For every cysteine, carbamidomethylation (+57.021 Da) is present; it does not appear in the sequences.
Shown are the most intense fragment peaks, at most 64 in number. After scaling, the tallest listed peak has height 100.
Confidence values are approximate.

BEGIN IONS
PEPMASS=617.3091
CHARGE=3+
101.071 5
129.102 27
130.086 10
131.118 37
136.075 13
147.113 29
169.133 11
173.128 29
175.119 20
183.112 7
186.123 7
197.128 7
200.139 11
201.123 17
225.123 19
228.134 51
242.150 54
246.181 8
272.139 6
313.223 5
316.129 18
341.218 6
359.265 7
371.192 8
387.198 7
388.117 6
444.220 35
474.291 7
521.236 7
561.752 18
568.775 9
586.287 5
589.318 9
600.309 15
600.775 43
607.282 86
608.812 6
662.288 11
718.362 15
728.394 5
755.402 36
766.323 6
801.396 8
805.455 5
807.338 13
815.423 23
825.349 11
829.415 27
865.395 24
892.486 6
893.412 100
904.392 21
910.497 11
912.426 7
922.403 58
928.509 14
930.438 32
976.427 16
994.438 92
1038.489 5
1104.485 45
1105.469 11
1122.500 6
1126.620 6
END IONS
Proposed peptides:
- TVAKPVASSSPW(+31.99)YGPDR, 0.40
- anything else, 0.60
Precursor neutral mass: 1848.905 Da
Peak assignments: y1 175.119, y3 387.198, y4 444.220, y5 607.282, y6 825.349, y7 922.403, b2 201.123, b10 928.509, y6-18 807.338, y7-18 904.392, b2-18 183.112, b10-18 910.497, a2 173.128, imm. Y 136.075

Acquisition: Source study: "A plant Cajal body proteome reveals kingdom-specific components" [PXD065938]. The sample was prepared from Nicotiana benthamiana. Enzyme used for proteolysis: trypsin. The peak lists were processed by MaxQuant, which moves fragments of known charge to their 1+ m/z.